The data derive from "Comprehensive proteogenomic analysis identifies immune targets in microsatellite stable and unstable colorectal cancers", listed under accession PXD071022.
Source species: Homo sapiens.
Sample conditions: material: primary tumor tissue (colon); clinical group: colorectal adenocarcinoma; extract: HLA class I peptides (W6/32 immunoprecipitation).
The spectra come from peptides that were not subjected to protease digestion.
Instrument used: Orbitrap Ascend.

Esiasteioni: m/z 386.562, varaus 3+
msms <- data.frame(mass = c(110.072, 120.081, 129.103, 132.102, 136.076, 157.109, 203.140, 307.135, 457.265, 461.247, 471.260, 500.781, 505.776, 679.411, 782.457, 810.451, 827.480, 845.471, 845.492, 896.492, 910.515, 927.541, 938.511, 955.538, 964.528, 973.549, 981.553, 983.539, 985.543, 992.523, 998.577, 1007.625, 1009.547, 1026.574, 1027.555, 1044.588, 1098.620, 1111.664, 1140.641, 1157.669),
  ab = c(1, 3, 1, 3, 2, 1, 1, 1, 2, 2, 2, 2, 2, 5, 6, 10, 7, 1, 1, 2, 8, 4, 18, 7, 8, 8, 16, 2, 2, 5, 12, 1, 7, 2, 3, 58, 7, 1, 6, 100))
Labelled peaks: y1 = 132.10, y2 = 203.14, y7 = 845.47, b2^2 = 157.11, b6 = 827.48, b7 = 955.54, b8 = 1026.57, b5-NH3 = 679.41, b6-NH3 = 810.45, b7-NH3 = 938.51, b8-NH3 = 1009.55, a7 = 927.54, a8 = 998.58, precursor = 1157.67
Peptide call: RRQVRMQAL
Confidence: very high
Chemical formula: C47H88N20O12S; Intensity explained: 54%; Protein's organism: Homo sapiens; Neutral mass: 1156.664 Da; Order not fixed by the main ion series: Q3-M6